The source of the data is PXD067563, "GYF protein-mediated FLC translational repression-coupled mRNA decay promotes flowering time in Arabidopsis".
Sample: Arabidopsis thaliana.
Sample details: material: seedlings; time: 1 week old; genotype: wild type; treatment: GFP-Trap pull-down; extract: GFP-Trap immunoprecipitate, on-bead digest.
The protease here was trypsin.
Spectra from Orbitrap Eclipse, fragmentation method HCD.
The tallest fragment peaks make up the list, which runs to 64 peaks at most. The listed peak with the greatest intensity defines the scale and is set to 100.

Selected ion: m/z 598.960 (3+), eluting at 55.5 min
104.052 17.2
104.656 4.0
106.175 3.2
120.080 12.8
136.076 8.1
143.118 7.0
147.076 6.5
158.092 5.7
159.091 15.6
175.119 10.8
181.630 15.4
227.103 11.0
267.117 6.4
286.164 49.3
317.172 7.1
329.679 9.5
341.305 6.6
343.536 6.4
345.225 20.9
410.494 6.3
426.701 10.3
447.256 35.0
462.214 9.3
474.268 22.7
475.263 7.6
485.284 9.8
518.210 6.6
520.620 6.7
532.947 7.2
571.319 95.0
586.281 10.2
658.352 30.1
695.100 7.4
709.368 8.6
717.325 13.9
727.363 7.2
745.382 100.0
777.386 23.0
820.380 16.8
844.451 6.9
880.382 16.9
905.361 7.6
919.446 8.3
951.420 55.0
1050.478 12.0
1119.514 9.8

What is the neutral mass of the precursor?
1793.858 Da; that is (m/z − 1.00728) times 3.

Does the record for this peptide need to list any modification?
No, there is none to report.

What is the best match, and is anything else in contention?
MGFLHMYAVSSPEVAR
Reliability: 0.99

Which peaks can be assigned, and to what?
175.119,y1
345.225,y3
474.268,y4
571.319,y5
286.164,y5++
658.352,y6
329.679,y6++
745.382,y7
844.451,y8
586.281,b5
717.325,b6
880.382,b7
951.420,b8
158.092,y1-NH3
1119.514,b10-H2O
227.103,int. PE
104.052,Imm-M
120.080,Imm-F
136.076,Imm-Y